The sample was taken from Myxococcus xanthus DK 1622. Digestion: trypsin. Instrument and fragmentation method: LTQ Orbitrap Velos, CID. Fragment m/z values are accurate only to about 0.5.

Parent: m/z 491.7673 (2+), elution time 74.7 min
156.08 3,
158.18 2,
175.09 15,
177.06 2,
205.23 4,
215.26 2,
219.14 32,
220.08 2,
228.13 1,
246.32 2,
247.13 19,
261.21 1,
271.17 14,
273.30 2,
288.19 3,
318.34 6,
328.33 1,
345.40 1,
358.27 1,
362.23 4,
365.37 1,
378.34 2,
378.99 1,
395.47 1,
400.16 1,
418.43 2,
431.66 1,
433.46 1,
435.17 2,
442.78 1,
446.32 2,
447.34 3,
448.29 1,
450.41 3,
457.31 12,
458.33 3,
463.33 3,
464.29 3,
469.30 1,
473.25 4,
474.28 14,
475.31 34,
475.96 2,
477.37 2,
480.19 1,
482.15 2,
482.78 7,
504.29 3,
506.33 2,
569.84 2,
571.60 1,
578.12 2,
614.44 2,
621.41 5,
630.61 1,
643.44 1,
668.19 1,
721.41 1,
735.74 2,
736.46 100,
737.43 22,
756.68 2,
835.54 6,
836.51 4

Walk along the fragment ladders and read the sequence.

Since the precursor at m/z 491.7673 has charge 2+, its neutral mass is 981.520 Da.

The y ions, taken from the C-terminus, build up from water plus a proton (19.018):
y? 506.33: +487.31 = a gap that this step does not resolve
y? 621.41: +115.08 = D
y? 736.46: +115.05 = D
y? 835.54: +99.08 = V
MH+ minus the last y ion: 146.99 = F

Starting from a proton (1.007), the b series reads from the N-terminus:
b2 247.13: +246.12 = a mass that would fit D + M, or F + V, or M(+15.99) + V
b3 362.23: +115.10 = D
b? 737.43: +375.20 = a gap that this step does not resolve
b? 836.51: +99.08 = V
Spacing between the final b ion and MH+ minus water: 128.01 = K/Q

Given the precursor mass, the b ion at 737.43 and the y ion at 506.33 break bonds that are 260.23 apart: a mass that would fit E + M, or F + L/I, or L/I + M(+15.99), or P + Y

What the steps support is FVDD(260.23 Da)V(K/Q); they leave the rest open.

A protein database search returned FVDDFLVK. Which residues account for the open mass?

260.23 Da is FL, whose residues add up to 260.152.
Calculated mass 981.517 Da; observed 981.520 Da.

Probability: 99%
Assignments: 219.14: a2; 247.13: b2; 362.23: b3; 418.43: y7++; 482.78: precursor-H2O++; 506.33: y4; 621.41: y5; 736.46: y6; 737.43: b6; 835.54: y7; 836.51: b7